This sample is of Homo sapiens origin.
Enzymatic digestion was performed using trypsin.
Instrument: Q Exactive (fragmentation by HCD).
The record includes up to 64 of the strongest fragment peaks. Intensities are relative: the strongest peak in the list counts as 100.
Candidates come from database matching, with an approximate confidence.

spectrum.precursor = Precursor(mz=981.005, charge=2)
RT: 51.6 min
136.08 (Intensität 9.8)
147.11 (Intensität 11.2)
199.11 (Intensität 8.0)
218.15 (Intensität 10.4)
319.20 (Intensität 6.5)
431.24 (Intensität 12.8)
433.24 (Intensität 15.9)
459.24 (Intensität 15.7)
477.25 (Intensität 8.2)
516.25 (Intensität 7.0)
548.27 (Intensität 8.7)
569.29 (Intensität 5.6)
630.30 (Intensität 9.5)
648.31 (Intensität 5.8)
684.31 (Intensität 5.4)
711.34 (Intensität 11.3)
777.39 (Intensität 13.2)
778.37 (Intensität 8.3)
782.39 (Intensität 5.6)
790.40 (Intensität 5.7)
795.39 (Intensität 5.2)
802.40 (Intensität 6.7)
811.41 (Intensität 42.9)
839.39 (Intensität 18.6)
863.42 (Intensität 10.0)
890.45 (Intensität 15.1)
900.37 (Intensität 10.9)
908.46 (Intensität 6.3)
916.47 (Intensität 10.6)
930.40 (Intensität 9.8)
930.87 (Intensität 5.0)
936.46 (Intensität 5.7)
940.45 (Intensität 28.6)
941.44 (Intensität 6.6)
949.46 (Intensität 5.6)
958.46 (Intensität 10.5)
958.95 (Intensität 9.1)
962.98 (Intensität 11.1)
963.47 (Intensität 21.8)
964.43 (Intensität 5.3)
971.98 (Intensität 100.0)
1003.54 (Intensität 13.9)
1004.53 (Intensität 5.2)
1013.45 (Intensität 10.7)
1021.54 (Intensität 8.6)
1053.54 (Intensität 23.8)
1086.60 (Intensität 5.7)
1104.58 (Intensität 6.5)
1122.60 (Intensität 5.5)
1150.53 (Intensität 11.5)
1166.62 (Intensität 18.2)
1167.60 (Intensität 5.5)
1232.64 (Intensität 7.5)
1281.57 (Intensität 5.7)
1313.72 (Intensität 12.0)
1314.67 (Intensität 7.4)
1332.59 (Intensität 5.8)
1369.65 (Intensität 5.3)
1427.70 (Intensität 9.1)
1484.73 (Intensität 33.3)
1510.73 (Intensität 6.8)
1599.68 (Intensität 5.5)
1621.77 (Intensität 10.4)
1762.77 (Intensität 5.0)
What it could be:
#1 EPIHGNFLLTGAYDNTAK 99%
Explained intensity: 72% | Cleavages seen: 16 of 17 | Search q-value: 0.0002 | Protein's organism: Homo sapiens | Measured neutral mass: 1959.995 Da | Cleavage: one end was not made by the enzyme | Order not fixed by the main ion series: P2-I3
Identified fragments:
136.08  imm Y
147.11  y1
199.11  a2
218.15  y2
319.20  y3
433.24  y4
459.24  b4-H2O
477.25  b4
516.25  b5-H2O
548.27  y5
630.30  b6-H2O
648.31  b6
711.34  y6
777.39  b7-H2O
778.37  b7-NH3
782.39  y7
795.39  b7
802.40  y15-H2O++
811.41  y15++
839.39  y8
863.42  b16-H2O++
890.45  b8-H2O
908.46  b8
916.47  y17++
940.45  y9
971.98  parent-H2O++
1003.54  b9-H2O
1004.53  b9-NH3
1021.54  b9
1053.54  y10
1104.58  b10-H2O
1122.60  b10
1166.62  y11
1232.64  b12-H2O
1427.70  y13
1484.73  y14
1510.73  b14-H2O
1621.77  y15